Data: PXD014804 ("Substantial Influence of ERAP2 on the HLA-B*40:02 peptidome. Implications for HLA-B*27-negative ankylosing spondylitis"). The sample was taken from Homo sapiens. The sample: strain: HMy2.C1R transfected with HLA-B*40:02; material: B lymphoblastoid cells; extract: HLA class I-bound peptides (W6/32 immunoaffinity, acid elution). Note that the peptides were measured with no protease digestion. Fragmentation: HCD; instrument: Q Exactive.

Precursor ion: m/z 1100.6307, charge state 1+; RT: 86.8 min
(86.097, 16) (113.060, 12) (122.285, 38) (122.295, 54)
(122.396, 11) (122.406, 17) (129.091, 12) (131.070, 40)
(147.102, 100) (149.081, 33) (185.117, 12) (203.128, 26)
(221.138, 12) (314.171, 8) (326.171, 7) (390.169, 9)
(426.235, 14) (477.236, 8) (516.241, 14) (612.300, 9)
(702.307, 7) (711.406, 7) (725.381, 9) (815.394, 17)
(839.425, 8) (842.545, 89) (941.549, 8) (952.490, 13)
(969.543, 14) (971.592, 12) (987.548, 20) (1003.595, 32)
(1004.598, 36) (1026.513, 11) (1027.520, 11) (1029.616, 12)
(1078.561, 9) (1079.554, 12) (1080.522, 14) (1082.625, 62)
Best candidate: EETRLLNIL
Match probability: 0.99
Theoretical neutral mass: 1099.6237 Da; Share of listed intensity explained: 27%; Bonds covered: 4 of 8; Measured neutral mass: 1099.623 Da
Assignments: [(842.545, "y(7)+"), (971.592, "y(8)+ +E"), (516.241, "b(4)+"), (969.543, "b(8)+"), (612.300, "b(5)-NH3+"), (725.381, "b(6)-NH3+"), (839.425, "b(7)-NH3+"), (1082.625, "p-H2O+"), (86.097, "L/I immonium")]